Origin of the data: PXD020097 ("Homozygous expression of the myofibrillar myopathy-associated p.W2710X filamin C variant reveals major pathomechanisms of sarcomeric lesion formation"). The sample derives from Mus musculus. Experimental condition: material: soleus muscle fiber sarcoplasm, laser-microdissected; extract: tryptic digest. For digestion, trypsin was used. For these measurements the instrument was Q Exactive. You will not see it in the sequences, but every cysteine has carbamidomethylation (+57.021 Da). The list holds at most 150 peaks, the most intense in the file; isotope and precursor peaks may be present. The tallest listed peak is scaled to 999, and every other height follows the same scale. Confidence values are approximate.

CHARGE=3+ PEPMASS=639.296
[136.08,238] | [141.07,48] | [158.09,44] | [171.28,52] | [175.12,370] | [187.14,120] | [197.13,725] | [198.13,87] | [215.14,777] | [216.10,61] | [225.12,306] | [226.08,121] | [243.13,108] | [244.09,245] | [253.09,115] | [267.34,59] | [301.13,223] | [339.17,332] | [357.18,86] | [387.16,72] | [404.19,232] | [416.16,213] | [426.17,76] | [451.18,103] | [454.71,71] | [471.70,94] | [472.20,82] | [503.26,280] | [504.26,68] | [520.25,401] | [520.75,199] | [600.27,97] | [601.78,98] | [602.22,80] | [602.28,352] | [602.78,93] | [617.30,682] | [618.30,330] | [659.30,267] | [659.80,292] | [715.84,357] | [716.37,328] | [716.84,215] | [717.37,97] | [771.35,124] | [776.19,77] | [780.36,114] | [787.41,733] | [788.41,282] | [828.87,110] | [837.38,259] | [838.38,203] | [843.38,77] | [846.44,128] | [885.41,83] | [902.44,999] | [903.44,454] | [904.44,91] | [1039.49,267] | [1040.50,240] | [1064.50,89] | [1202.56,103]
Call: ELNELDYHDAVNVNDR, 99%
Formula: C80H122N24O31
Monoisotopic mass: 1914.8708 Da
Share of listed intensity explained: 80%
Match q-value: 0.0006
From protein: Alpha-actinin-2 (Actn2, Q9JI91)
Residues: 467-482
Taxon: Mus musculus
Neutral mass: 1914.866 Da
Peptide ends: one end was not made by the enzyme
Order not fixed by the main ion series: E1-L2, N14-D15
What each peak is: y8+ at 902.44, a2+ at 215.14, y7+ at 787.41, y5+ at 617.30, y8+ isotope at 903.44, y9++ at 520.25, y1+ at 175.12, y12++ at 715.84, b3-H2O+ at 339.17, y5+ isotope at 618.30, y6+ at 716.37, b2-H2O+ at 225.12, y11++ isotope at 659.80, y7+ isotope at 788.41, y4+ at 503.26, y11++ at 659.30, y9+ at 1039.49, y14++ at 837.38, int. NE at 244.09, y9+ isotope at 1040.50, Imm-Y at 136.08, y3+ at 404.19, int. YH at 301.13, int. DYH at 416.16, y9++ isotope at 520.75, y13-H2O++ at 771.35, int. NE-H2O at 226.08, int. HD at 253.09, y13++ at 780.36, y14-NH3++ at 828.87, b2+ at 243.13, y10+ at 1202.56, y10++ at 601.78, y5-NH3+ at 600.27, y6+ isotope at 717.37, y8+ 2nd isotope at 904.44, b3+ at 357.18, y8-NH3+ at 885.41, int. NELD at 472.20, y3-NH3+ at 387.16, y4+ isotope at 504.26, int. NE-CO at 216.10, y1-NH3+ at 158.09